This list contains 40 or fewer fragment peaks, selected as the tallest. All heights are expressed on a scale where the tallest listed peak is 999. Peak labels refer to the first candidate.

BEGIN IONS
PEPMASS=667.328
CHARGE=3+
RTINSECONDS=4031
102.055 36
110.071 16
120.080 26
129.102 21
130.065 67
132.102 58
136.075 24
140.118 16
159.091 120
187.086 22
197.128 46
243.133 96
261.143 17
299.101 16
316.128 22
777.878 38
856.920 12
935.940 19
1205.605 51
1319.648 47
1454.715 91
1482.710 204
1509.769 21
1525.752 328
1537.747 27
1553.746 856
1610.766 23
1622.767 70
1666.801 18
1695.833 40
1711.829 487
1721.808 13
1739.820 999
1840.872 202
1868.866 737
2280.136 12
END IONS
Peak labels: y1 = 132.102 | y2 = 261.143 | b10 = 1205.605 | b12 = 1319.648 | b13 = 1482.710 | b14 = 1553.746 | b15 = 1739.820 | b16 = 1868.866 | y2-H2O = 243.133 | b15-H2O = 1721.808 | a13 = 1454.715 | a14 = 1525.752 | a15 = 1711.829 | a16 = 1840.872 | int. WE = 316.128 | imm E = 102.055 | imm F = 120.080 | imm Y = 136.075 | imm W = 159.091
Interpretation: SDRAIFMLRDGGYAWEI (good)
Modifications: none | Chemical formula: C90H134N24O26S | Monoisotopic mass: 1998.9622 Da | Explained intensity: 90% | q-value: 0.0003 | Neutral mass: 1998.962 Da | Stretches of unproven order: S1-D10

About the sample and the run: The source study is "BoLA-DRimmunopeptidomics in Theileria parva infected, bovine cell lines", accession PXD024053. The sample was taken from Bos taurus. The peptides went into the measurement without being digested by a protease.